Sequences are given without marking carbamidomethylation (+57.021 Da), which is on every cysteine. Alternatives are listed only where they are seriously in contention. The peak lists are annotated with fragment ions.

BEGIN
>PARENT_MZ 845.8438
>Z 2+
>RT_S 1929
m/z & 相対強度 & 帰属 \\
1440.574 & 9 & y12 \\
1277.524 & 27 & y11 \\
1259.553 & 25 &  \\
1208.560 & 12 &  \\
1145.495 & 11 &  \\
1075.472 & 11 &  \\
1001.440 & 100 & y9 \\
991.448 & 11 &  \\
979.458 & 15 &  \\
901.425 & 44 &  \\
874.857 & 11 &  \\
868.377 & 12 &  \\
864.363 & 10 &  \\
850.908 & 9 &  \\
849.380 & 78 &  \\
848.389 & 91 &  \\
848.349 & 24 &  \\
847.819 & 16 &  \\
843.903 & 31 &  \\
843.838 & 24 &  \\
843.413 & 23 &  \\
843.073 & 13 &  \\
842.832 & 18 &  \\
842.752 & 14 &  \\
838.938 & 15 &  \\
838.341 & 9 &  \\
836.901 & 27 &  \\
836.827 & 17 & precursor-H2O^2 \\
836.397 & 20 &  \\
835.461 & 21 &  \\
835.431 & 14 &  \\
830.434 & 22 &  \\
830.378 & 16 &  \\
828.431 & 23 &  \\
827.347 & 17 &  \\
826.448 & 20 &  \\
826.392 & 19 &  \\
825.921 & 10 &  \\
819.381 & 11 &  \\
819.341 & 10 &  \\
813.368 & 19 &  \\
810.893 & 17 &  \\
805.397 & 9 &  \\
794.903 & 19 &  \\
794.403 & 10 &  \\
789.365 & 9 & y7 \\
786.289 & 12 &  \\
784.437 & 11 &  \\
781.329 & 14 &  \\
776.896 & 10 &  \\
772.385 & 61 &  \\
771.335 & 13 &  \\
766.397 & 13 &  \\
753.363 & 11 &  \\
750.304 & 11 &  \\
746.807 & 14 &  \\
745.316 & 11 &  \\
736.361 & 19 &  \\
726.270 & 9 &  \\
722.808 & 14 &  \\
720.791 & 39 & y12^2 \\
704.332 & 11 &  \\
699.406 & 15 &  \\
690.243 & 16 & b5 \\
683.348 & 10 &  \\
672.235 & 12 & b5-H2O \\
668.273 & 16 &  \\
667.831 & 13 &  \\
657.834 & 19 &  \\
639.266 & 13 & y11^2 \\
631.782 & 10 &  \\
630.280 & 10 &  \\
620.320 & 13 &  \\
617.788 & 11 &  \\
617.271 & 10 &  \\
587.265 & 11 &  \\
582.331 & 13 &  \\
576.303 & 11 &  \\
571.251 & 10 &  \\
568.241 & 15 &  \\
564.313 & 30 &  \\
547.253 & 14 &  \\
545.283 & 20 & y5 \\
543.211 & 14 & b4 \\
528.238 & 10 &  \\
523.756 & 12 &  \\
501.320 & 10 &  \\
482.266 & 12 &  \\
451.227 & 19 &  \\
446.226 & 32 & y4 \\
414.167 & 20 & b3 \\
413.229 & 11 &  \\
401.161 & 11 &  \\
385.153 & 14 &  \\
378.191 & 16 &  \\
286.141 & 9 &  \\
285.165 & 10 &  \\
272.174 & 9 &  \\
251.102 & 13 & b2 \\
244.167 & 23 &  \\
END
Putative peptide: SYYEM[Oxidation]PDEDVSPDK
How sure: 0.99
Lower-ranked matches: -
PTMs: oxidation on M5; Elemental formula: C72H103N15O30S; Calculated monoisotopic mass: 1689.6716 Da; Mass error: +0.9 ppm; Share of listed intensity explained: 19%; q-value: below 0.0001; Observed mass: 1689.673 Da; Residues whose order the peaks leave open: S1-Y2, P6-D7, E8-D9, S11-K14

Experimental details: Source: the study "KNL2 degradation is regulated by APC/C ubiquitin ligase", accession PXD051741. Sample organism: Arabidopsis thaliana. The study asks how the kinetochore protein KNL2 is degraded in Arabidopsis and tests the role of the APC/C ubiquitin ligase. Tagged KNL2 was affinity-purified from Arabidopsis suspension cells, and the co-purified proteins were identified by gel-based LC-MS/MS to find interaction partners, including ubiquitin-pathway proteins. Sample details: extract: IgG bead affinity purification, in-gel tryptic digest. Cleaved with trypsin. Mass spectrometer used: maXis.